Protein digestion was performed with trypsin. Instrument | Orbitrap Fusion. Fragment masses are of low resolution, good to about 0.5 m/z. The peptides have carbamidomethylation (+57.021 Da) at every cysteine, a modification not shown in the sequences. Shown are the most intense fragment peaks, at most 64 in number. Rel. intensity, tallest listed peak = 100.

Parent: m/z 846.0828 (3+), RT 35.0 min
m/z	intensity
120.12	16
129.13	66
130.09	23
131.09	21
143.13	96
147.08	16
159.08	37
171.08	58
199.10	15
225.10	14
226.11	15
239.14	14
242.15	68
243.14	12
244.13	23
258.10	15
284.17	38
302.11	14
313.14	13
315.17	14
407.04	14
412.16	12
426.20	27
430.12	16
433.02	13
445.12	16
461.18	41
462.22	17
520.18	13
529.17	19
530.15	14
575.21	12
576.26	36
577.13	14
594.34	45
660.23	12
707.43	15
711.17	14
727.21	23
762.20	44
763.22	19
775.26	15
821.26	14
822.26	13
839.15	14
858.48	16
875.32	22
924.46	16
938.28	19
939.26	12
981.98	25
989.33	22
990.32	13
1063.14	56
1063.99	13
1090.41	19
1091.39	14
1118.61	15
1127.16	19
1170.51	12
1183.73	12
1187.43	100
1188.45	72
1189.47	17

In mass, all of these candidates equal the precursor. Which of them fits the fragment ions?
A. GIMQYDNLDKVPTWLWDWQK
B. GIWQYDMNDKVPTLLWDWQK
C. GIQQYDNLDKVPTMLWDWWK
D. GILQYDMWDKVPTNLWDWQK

Candidate D. The counts of b and y ions that match are 10 for A, 12 for B, 4 for C and 19 for D.

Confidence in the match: 99%
Annotated peaks: 1187.43 -> y9 | 143.13 -> a2 | 1188.45 -> y9 isotope | 171.08 -> b2 | 1063.14 -> y16²⁺ | 594.34 -> y9²⁺ | 762.20 -> y5 | 461.18 -> y3 | 284.17 -> b3 | 159.08 -> imm. W | 576.26 -> y4 | 989.33 -> y7 | 875.32 -> y6 | 1090.41 -> y8 | 1127.16 -> y17²⁺ | 763.22 -> y5 isotope | 462.22 -> y3 isotope | 147.08 -> y1 | 858.48 -> y13²⁺ | 821.26 -> b7 | 1091.39 -> y8 isotope | 577.13 -> y4 isotope | 412.16 -> b4 | 1183.73 -> y18²⁺ | 575.21 -> b5